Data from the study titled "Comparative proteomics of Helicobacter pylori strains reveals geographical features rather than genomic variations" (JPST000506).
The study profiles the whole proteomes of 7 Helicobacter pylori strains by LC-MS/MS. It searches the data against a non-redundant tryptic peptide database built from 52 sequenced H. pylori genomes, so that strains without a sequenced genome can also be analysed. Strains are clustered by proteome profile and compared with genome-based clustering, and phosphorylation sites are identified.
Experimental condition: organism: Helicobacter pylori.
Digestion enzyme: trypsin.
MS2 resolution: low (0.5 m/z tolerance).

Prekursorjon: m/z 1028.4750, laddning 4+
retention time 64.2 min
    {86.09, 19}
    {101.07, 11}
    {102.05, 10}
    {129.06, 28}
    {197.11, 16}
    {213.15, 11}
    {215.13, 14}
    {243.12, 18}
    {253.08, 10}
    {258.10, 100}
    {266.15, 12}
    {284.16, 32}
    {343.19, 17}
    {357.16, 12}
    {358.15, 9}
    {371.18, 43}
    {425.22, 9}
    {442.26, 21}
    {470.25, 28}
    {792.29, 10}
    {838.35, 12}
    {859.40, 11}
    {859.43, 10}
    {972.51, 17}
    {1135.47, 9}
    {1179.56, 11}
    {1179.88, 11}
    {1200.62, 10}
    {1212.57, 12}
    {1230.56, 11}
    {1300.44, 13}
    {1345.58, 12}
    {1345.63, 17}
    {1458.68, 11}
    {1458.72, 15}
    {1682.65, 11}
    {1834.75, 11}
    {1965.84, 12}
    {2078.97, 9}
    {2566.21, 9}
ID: SSQDNGKDC(cam)SM(ox)AALNLIKDSRPFGSLENELWLFSHK [0.60]
Peaks accounted for: {"284.16": "y2", "371.18": "y3", "129.06": "y1-H2O", "266.15": "y2-H2O", "86.09": "L/I immonium"}